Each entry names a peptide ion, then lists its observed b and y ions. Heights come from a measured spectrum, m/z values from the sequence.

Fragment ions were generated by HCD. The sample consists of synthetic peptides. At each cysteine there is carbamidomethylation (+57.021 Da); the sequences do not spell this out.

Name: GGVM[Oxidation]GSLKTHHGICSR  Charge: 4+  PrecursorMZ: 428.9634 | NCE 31
- 115.050 , 81 = b2
- 175.119 , 64 = y1
- 214.119 , 68 = b3
- 365.177 , 330 = y6^2+
- 403.549 , 54 = y10^3+
- 422.182 , 55 = y3
- 433.706 , 52 = y7^2+
- 451.567 , 245 = y12^3+
- 484.230 , 125 = y8^2+
- 500.578 , 999 = y13^3+
- 533.601 , 159 = y14^3+
- 535.266 , 63 = y4
- 548.277 , 139 = y9^2+
- 592.287 , 404 = y5
- 604.819 , 108 = y10^2+
- 648.336 , 75 = y11^2+
- 676.846 , 314 = y12^2+
- 729.346 , 94 = y6
- 750.364 , 131 = y13^2+

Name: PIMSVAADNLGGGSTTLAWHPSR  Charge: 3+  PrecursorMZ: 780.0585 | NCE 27
- 175.119 , 127 = y1
- 211.144 , 855 = b2
- 342.185 , 277 = b3
- 359.204 , 912 = y3
- 377.193 , 70 = y6^2+
- 429.217 , 204 = b4
- 496.263 , 532 = y4
- 599.322 , 198 = b6
- 663.831 , 284 = y13^2+
- 670.359 , 173 = b7
- 682.342 , 308 = y5
- 720.373 , 133 = y14^2+
- 753.379 , 415 = y6
- 777.395 , 190 = y15^2+
- 785.386 , 151 = b8
- 834.908 , 276 = y16^2+
- 866.463 , 152 = y7
- 870.427 , 484 = y17^2+
- 899.429 , 171 = b9
- 905.945 , 821 = y18^2+
- 955.479 , 283 = y19^2+
- 967.511 , 190 = y8
- 990.486 , 150 = b20^2+
- 998.995 , 560 = y20^2+
- 1064.516 , 999 = y21^2+
- 1068.558 , 200 = y9
- 1269.633 , 129 = y12
- 1326.655 , 327 = y13

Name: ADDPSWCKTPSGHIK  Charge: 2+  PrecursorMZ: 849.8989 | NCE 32
- 147.113 , 68 = y1
- 187.071 , 62 = b2
- 260.197 , 135 = y2
- 302.098 , 141 = b3
- 397.256 , 77 = y3
- 399.151 , 45 = b4
- 454.277 , 62 = y4
- 486.183 , 80 = b5
- 514.271 , 35 = y9^2+
- 607.311 , 111 = y10^2+
- 638.362 , 523 = y6
- 650.827 , 95 = y11^2+
- 672.262 , 51 = b6
- 699.353 , 999 = y12^2+
- 720.304 , 213 = b13^2+
- 739.410 , 297 = y7
- 756.867 , 228 = y13^2+
- 867.505 , 176 = y8
- 1027.535 , 373 = y9
- 1061.436 , 86 = b9
- 1213.615 , 118 = y10
- 1300.647 , 52 = y11
- 1302.542 , 41 = b12
- 1397.699 , 51 = y12
- 1439.601 , 64 = b13

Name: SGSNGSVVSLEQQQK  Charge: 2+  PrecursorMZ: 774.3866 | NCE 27
- 147.113 , 105 = y1
- 275.171 , 118 = y2
- 403.157 , 90 = b5
- 403.230 , 95 = y3
- 531.289 , 120 = y4
- 589.258 , 151 = b7
- 660.331 , 410 = y5
- 688.326 , 76 = b8
- 773.415 , 369 = y6
- 860.447 , 924 = y7
- 888.442 , 75 = b10
- 959.516 , 999 = y8
- 1058.584 , 370 = y9
- 1145.616 , 212 = y10
- 1202.638 , 168 = y11